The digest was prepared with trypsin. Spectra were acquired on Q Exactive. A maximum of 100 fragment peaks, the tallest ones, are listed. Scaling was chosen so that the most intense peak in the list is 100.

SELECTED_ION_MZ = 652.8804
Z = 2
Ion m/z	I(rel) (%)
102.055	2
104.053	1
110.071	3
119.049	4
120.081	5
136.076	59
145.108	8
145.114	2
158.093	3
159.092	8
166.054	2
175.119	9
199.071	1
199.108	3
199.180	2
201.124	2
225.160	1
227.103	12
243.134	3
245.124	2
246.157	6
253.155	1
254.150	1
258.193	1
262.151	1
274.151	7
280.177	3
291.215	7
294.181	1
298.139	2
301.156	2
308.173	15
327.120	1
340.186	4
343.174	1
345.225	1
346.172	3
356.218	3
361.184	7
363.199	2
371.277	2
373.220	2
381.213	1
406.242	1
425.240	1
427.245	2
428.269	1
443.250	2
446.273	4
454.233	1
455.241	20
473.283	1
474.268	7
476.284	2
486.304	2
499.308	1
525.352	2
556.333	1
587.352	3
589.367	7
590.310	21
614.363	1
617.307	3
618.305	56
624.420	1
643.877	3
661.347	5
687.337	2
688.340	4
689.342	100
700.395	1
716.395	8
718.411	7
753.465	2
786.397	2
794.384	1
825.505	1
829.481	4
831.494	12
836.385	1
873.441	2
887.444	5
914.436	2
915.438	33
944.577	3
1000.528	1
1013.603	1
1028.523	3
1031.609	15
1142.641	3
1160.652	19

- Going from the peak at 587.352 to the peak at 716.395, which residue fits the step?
  The step is 129.043; glutamate (E) has residue mass 129.043 and matches it.

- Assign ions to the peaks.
  102.055 E immonium | 145.108 whole tag | 158.093 y1-NH3 | 175.119 y1 | 245.124 y2-NH3 | 246.157 a1 | 262.151 y2 | 274.151 b1 | 343.174 b2-H2O | 346.172 y3-NH3 | 356.218 int. ILE | 361.184 b2 | 363.199 y3 | 443.250 int. SILE | 446.273 a3 | 474.268 b3 | 476.284 y4 | 587.352 b4 | 589.367 y5 | 643.877 precursor-H2O^2 | 700.395 y6-H2O | 716.395 b5 | 718.411 y6 | 829.481 b6 | 831.494 y7 | 944.577 y8 | 1013.603 y9-H2O | 1031.609 y9

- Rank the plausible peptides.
  - (+144.10)-ESILELITSR, 99%

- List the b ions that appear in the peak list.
  b1, b2, b3, b4, b5 and b6.

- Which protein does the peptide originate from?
  Annexin A6 (Anxa6, P14824), residues 41 to 50; it is shared, with other genes numbering 1.

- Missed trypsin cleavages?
  Count: 0.

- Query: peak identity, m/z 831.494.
  That's y7 at m/z 831.494, in other words the last 7 residues (LELITSR), charge 1+.